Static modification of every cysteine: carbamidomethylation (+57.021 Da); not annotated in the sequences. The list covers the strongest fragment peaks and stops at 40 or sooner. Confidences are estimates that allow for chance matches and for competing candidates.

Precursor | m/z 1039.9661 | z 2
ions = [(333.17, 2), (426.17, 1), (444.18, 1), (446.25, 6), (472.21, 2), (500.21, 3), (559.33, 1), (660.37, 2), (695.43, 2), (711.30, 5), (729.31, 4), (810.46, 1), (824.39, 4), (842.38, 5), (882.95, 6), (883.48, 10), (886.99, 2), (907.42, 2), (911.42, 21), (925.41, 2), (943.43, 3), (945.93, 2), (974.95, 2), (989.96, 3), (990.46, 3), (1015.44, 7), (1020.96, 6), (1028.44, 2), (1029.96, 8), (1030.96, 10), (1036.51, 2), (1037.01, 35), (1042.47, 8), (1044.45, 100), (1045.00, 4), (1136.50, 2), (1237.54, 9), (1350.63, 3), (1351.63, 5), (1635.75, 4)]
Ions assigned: y3 = 333.17 | b3-H2O = 426.17 | b3 = 444.18 | y4 = 446.25 | y5 = 559.33 | y6 = 660.37 | b5-H2O = 711.30 | b5 = 729.31 | b6-H2O = 824.39 | b6 = 842.38 | y15^2 = 911.42 | b7-H2O = 925.41 | b7 = 943.43 | p-H2O^2 = 1030.96 | y10 = 1136.50 | y11 = 1237.54 | y12 = 1350.63 | y14 = 1635.75
Call: EQWGK(+100.02)LTDDDMTIIEGK
Conf.: probable, 90%
Modified residues: succinylation on K5 | Elemental formula: C89H139N21O34S | Error: -16.2 ppm | Matched intensity: 29% | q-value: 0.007

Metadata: Proteins were digested with trypsin. Fragments were measured at unit resolution, so match them within 0.5 m/z.